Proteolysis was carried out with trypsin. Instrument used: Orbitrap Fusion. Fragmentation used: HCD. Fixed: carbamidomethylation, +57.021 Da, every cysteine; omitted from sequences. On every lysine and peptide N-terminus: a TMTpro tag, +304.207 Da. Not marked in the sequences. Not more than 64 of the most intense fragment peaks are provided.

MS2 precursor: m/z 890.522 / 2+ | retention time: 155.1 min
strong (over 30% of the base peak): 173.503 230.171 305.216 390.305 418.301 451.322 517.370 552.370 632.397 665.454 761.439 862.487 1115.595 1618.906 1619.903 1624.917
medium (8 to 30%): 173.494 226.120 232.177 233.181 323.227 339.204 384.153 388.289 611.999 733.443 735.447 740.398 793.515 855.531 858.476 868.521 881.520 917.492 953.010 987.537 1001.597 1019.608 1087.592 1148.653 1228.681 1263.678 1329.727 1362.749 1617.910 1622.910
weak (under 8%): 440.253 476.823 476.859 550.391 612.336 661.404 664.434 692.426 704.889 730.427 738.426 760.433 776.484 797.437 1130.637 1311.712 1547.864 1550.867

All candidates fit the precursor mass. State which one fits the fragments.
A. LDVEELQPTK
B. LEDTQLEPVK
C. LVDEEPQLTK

Option C.

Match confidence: good, 95%
Peak identities:
226.12  int PQ
305.22  whole tag
339.20  int PQL
390.31  a1
418.30  b1
440.25  int PQLT
451.32  y1
517.37  b2
552.37  y2
632.40  b3
665.45  y3
733.44  a4
761.44  b4
776.48  y4-NH3
793.52  y4
881.52  p-H2O²⁺
987.54  b6
1001.60  y6-H2O
1019.61  y6
1115.60  b7
1130.64  y7-H2O
1148.65  y7
1228.68  b8
1263.68  y8
1311.71  b9-H2O
1329.73  b9
1362.75  y9